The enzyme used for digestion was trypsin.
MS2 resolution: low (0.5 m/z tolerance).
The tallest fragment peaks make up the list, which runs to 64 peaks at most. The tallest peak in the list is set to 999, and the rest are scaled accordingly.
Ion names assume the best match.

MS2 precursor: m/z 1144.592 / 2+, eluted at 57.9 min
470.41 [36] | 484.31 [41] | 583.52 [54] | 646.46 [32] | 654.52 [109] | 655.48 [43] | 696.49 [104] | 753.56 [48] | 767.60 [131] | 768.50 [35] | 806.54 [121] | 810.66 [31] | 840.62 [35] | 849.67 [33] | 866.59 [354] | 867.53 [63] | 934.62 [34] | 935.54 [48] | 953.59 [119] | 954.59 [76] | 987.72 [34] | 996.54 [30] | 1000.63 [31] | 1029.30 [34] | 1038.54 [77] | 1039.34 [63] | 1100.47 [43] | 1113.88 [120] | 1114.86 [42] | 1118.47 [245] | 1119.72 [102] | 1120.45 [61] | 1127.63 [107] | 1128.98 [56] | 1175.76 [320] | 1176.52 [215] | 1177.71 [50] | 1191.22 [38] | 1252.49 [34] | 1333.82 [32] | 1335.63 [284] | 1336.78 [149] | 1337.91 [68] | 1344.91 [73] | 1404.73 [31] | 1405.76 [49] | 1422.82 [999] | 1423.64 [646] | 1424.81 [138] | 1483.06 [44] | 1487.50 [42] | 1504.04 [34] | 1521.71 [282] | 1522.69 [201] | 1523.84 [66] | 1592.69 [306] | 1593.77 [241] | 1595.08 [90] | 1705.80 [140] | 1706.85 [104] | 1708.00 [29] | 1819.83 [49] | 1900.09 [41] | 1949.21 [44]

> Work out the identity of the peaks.
y5 = 646.46; y6 = 806.54; y7 = 934.62; y9 = 1118.47; y10 = 1175.76; y11 = 1335.63; y12 = 1422.82; y13 = 1521.71; y14 = 1592.69; y15 = 1705.80; y18^2+ = 1038.54; b4 = 470.41; b5 = 583.52; b6 = 696.49; b7 = 767.60; b8 = 866.59; b9 = 953.59; b10 = 1113.88; b14 = 1483.06; b17 = 1900.09; y9-H2O = 1100.47; y12-H2O = 1404.73; y12-NH3 = 1405.76; b8-NH3 = 849.67; b9-H2O = 935.54; b7 M+1 = 768.50; b8 M+1 = 867.53; b9 M+1 = 954.59; b10 M+1 = 1114.86; y12 M+1 = 1423.64; y13 M+1 = 1522.69; y14 M+1 = 1593.77; y15 M+1 = 1706.85

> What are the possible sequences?
LVKEIIAVSC(cam)GPSQC(cam)QETIR
Confidence: 0.99

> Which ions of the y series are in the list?
y5, y6, y7, y9, y10, y11, y12, y13, y14, y15 and y18.